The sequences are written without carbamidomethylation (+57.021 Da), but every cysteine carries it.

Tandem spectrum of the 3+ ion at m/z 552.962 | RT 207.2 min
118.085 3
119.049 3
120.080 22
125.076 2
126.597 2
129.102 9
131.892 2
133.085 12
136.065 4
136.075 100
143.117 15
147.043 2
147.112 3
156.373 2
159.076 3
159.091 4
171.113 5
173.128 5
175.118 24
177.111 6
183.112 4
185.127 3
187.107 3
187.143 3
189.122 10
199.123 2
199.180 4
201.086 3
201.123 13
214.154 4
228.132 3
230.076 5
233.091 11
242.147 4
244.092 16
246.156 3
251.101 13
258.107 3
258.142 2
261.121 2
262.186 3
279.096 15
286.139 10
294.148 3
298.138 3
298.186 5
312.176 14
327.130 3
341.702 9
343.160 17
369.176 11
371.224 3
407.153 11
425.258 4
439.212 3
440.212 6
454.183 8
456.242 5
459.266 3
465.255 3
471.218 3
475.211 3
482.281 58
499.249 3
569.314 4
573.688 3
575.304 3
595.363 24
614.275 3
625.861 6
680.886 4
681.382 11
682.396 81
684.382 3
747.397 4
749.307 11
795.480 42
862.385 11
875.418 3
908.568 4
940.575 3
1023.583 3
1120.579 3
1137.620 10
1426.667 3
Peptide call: YDQLNDLLSLGLHR
Estimated confidence: confident, 99%
Not ruled out: none in contention
PTMs: none
Molecular formula: C73H117N21O23
Share of listed intensity explained: 73%
Bond coverage: 13 of 13
Annotated peaks: Y immonium = 136.08 | y6 = 682.40 | y4 = 482.28 | y7 = 795.48 | y1 = 175.12 | y5 = 595.36 | int(LND) = 343.16 | int(DQ) = 244.09 | int(LG-CO) = 143.12 | b2 = 279.10 | y2 = 312.18 | int(LS) = 201.12 | a2 = 251.10 | b6 = 749.31 | b3 = 407.15 | y12-NH3++ = 681.38 | b7 = 862.39 | y10 = 1137.62 | y6++ = 341.70 | y11++ = 625.86 | int(ND) = 230.08 | int(LS-CO) = 173.13 | int(LG) = 171.11 | y5++ = 298.19 | int(LNDL) = 456.24 | y8 = 908.57 | y10++ = 569.31 | y13++ = 747.40 | y12-H2O++ = 680.89 | y3 = 425.26 | int(QL) = 242.15 | int(QL-CO) = 214.15 | int(LS-H2O) = 183.11 | int(DQLN) = 471.22 | y4-NH3 = 465.26 | y9 = 1023.58 | int(LSLG) = 371.22 | int(LN) = 228.13 | int(SLG) = 258.14

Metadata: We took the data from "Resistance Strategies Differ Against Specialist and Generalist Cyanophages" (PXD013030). Experimental condition: organism: Synechococcus; treatment: cyanophage infection. Digest: trypsin. The instrument in this experiment was Q Exactive; ions were fragmented by HCD.